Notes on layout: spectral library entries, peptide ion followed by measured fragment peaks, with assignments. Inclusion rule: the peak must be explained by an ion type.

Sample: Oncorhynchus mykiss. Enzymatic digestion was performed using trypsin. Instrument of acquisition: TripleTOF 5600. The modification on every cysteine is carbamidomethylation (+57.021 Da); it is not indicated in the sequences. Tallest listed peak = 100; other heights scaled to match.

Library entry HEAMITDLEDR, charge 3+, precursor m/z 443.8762
(215.1400 6) = internal-IT
(217.0830 8) = internal-TD
(267.1059 29) = b2
(320.1323 29) = b3-H2O
(338.1425 41) = b3
(419.1887 51) = y3
(441.1937 14) = a4
(469.1878 98) = b4
(532.2736 84) = y4
(582.2668 63) = b5
(647.2986 100) = y5
(730.3390 12) = y6-H2O
(748.3436 68) = y6
(798.3477 27) = b7
(861.4287 11) = y7
Conf.: high, 99%

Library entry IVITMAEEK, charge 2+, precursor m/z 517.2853
(215.1383 4) = internal-IT
(233.0975 7) = internal-TM
(258.1431 7) = y2-H2O
(276.1574 4) = y2
(476.2377 4) = y4
(508.2722 7) = precursor-H2O^2
(607.2749 13) = y5
(708.3219 32) = y6
(821.4100 100) = y7
(920.4749 8) = y8
Conf.: high, 99%